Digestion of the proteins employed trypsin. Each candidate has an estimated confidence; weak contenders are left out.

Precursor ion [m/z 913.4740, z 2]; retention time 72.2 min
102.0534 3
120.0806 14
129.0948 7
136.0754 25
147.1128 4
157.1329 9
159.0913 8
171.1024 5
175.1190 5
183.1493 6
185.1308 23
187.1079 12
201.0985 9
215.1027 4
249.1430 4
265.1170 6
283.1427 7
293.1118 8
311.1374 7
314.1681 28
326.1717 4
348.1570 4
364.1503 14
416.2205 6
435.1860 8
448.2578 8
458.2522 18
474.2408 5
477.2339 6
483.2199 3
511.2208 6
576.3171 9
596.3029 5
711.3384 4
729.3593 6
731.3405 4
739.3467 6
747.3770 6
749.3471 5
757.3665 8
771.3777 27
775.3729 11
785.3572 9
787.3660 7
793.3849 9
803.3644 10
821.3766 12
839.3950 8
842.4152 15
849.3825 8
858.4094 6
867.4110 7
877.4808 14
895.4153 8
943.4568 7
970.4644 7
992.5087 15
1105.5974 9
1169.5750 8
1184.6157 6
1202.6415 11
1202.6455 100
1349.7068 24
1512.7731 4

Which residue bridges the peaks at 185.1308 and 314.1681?
With a residue mass of 129.0426, glutamate (E) matches the gap of 129.0373.

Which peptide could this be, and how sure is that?
#1 IAEYFPLDSTIQGMLK	99%

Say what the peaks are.
147.1128 y1; 448.2578 y4; 576.3171 y5; 877.4808 y8; 992.5087 y9; 1105.5974 y10; 1202.6455 y11; 1349.7068 y12; 1512.7731 y13; 185.1308 b2; 314.1681 b3; 477.2339 b4; 157.1329 a2; 265.1170 EY-CO internal; 283.1427 YF-CO internal; 293.1118 EY internal; 311.1374 YF internal; 326.1717 PLD internal; 364.1503 AEY internal; 511.2208 AEYF internal; 102.0534 immonium E; 120.0806 immonium F; 136.0754 immonium Y

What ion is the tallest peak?
m/z 1202.6455, ion y11, the last 11 residues (PLDSTIQGMLK), charge 1+.

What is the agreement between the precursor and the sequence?
Expected m/z 913.4739; deviation +0.2 ppm.

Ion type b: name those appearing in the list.
b2, b3 and b4.